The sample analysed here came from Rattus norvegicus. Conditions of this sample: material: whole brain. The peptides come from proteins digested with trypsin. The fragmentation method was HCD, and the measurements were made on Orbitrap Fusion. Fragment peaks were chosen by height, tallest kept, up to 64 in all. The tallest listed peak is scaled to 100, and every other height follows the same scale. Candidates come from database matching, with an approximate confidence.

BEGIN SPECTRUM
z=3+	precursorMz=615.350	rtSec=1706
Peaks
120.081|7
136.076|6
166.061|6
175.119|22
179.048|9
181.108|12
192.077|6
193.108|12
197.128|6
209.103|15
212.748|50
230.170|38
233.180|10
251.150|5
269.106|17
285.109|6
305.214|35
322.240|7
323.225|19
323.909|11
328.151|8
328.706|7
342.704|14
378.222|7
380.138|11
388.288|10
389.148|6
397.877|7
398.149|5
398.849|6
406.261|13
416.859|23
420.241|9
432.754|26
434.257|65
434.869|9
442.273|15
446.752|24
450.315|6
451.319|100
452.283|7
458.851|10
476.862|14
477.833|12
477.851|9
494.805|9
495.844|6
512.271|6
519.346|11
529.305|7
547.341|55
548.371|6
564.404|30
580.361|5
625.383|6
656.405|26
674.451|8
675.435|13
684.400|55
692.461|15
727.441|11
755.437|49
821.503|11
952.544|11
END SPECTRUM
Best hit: [TMTpro]-EIHAHMEQLK[TMTpro]
Confidence in the match: near certain
Explained intensity: 59%; Bond coverage: 9 of 9; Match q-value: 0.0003; From protein: Spectrin repeat containing nuclear envelope protein 1 (Syne1, A0ABK0LEP2); Stretches of unproven order: none
Ion assignments: y1 451.319, y2 564.404, y3 692.461, y4 821.503, y5 952.544, b1 434.257, b2 547.341, b3 684.400, b3^2 342.704, b4 755.437, b4^2 378.222, b5^2 446.752, b6^2 512.271, y3-H2O 674.451, y3-NH3 675.435, a1 406.261, a2 519.346, a3 656.405, a4 727.441, internal HA-CO 181.108, internal HA 209.103, internal IH 251.150, internal HM 269.106, internal HME-H2O 380.138, internal MEQ 389.148, internal HME 398.149, cleaved tag 305.214